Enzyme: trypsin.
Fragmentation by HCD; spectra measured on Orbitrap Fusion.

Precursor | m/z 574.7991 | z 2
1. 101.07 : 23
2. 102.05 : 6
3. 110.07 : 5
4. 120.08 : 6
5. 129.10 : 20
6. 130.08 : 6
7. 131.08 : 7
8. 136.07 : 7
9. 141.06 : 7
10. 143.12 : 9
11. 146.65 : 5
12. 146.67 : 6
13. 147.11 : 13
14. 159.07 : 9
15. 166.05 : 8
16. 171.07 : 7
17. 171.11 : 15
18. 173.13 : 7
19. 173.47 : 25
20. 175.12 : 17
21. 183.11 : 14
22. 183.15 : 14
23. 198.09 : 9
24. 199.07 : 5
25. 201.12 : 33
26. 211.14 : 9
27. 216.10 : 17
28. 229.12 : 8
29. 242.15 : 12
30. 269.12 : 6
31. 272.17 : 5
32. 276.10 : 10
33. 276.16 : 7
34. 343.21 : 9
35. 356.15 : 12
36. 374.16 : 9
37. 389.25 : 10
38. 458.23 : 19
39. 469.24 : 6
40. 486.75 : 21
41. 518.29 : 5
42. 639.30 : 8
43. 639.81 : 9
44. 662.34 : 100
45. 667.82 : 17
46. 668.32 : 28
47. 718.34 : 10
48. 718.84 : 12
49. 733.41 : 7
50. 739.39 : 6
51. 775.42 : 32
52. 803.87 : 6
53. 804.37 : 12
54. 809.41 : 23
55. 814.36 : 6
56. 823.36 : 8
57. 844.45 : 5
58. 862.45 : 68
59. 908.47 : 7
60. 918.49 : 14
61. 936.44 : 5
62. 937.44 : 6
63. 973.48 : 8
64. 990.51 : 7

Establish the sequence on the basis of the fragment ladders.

The precursor sits at m/z 574.7991 with charge 2+, so the neutral mass is 1147.584 Da.

Series: y; read from: C-terminus; start: water plus a proton (19.018):
y1 175.12: +156.10 = R
y2 276.16: +101.04 = T
y3 389.25: +113.09 = L/I
y4 518.29: +129.04 = E
y6 662.34: +144.05 = a mass that would fit G + S
y7 775.42: +113.08 = L/I
y8 862.45: +87.03 = S
y9 990.51: +128.06 = Q
How far from the last y ion to MH+? 158.08 = a mass that would fit A + S, or G + T

From the N-terminus, the b series, with one proton (1.007) as its origin:
b2 159.07: +158.06 = a mass that would fit A + S, or G + T
b4 374.16: +215.09 = a mass that would fit N + T, or Q + S

Putting the steps together: [158.06 Da]QSL[144.05 Da]ELTR. This is not a full sequence. L is written for L/I.

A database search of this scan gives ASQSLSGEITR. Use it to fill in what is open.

AS accounts for the 158.06 gap (calc. 158.069).
SG accounts for the 144.05 gap (calc. 144.053).
Peptide mass: 1147.583 Da (calculated).

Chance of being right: 99%
Fragment ions:
* 101.07 = Q immonium
* 102.05 = E immonium
* 131.08 = a2
* 141.06 = b2-H2O
* 159.07 = b2
* 175.12 = y1
* 269.12 = b3-H2O
* 276.16 = y2
* 356.15 = b4-H2O
* 374.16 = b4
* 389.25 = y3
* 469.24 = b5-H2O
* 486.75 = y9-H2O(2+)
* 518.29 = y4
* 662.34 = y6
* 775.42 = y7
* 844.45 = y8-H2O
* 862.45 = y8
* 973.48 = y9-NH3
* 990.51 = y9